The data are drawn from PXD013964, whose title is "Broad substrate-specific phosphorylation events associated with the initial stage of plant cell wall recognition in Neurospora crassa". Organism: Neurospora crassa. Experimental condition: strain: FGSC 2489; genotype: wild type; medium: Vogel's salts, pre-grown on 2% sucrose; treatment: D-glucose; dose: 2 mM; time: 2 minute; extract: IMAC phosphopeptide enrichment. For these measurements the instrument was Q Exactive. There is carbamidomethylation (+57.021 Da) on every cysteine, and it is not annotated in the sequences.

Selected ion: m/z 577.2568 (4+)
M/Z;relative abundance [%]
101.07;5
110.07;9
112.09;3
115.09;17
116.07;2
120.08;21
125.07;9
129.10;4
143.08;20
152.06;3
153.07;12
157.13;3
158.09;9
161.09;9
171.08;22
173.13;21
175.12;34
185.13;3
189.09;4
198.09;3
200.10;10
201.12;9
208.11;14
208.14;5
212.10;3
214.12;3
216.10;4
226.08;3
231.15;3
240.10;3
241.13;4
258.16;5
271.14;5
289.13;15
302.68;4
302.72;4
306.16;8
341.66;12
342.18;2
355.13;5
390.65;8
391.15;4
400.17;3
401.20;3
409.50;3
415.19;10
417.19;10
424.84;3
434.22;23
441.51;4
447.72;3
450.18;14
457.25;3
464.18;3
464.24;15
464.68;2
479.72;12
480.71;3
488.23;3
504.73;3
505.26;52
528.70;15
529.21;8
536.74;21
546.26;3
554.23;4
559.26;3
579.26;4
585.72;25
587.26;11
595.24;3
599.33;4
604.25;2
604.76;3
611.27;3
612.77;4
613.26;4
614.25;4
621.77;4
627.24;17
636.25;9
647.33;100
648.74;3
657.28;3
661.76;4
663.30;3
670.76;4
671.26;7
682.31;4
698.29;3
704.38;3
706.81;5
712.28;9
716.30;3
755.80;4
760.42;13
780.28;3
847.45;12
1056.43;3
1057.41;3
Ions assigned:
y(1) 175.12
y(2) 306.16
y(3) 434.22
y(4) 505.26
y(6) 647.33
y(7) 760.42
y(8) 847.45
b(2) 258.16
b(5)^2+ 355.13
b(6) 780.28
b(6)^2+ 390.65
b(7)^2+ 464.18
b(8)^2+ 528.70
b(9)^2+ 585.72
b(10)^2+ 636.25
y(1)-17 158.09
y(2)-17 289.13
y(3)-17 417.19
y(4)-17 488.23
y(5)-17 559.26
b(2)-17 241.13
b(4)-98 464.24
b(5)-98 611.27
b(6)-98 682.31
b(6)-98^2+ 341.66
b(7)-98^2+ 415.19
b(8)-98^2+ 479.72
b(9)-98^2+ 536.74
b(10)-98^2+ 587.26
b(10)-18^2+ 627.24
b(11)-18^2+ 670.76
int AA-28 115.09
int AA 143.08
int IA-28 157.13
int TS-28 161.09
int TS-18 171.08
int SI-28 173.13
int IA 185.13
int TS 189.09
int NT-18 198.09
int AQ 200.10
int SI 201.12
int AAA 214.12
int NT 216.10
int AAQ 271.14
int AAAQ 342.18
immonium Q 101.07
immonium H 110.07
immonium R-17 112.09
immonium F 120.08
b(6)^2+ iso1 391.15
b(7)^2+ iso1 464.68
b(8)^2+ iso1 529.21
Peptide: TRS[+79.9663]HM[+15.9949]AFENTSTSIAAAQMR
Certainty: 85%
Other contenders: T[+79.9663]RSHM[+15.9949]AFENTSTSIAAAQMR, 10%
Positional isomers that this scan does not fully resolve.
Modifications: phosphorylation on S3 and oxidation on M5 | Formula: C90H149N30O35PS2 | Calculated mass: 2304.9981 Da | Mass error: +0.0 ppm | Bonds covered: 14 of 19 | Observed mass: 2304.998 Da